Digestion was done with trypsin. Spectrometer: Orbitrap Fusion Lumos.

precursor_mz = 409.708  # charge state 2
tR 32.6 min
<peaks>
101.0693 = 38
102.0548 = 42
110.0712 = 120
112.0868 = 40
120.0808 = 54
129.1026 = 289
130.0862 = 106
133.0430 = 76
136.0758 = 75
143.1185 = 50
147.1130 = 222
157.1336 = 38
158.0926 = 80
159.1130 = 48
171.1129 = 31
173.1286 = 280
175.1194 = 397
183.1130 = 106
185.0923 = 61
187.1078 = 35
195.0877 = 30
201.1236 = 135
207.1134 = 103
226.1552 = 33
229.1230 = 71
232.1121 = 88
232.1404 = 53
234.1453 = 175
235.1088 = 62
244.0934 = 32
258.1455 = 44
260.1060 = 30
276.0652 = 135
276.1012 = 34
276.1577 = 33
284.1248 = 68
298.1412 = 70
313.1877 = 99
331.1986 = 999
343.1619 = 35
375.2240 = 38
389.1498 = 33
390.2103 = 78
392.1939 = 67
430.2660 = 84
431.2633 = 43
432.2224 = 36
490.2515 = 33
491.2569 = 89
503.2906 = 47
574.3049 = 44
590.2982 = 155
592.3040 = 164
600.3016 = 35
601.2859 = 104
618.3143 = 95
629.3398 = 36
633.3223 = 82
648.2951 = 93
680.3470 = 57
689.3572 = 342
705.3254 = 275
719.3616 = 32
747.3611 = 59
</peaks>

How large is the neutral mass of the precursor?
Applying (m/z − 1.00728) × 2 yields 817.401 Da.

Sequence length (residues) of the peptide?
Residues: 7.

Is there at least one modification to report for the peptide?
Yes. Modification(s): carbamidomethylation on C3.

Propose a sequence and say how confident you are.
LDC[+57.0215]VPSK (near certain)

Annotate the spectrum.
  129.10 y1-H2O+
  130.09 y1-NH3+
  133.04 imm(C(cam))
  147.11 y1+
  201.12 a2+
  234.15 y2+
  313.19 y3-H2O+
  331.20 y3+
  389.15 b3+
  430.27 y4+
  590.30 y5+
  705.33 y6+

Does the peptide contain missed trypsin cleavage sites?
None present.

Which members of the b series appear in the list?
b3.

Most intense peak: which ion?
Assignment for m/z 331.1986: y3+, i.e. the last 3 residues (PSK), charge 1+.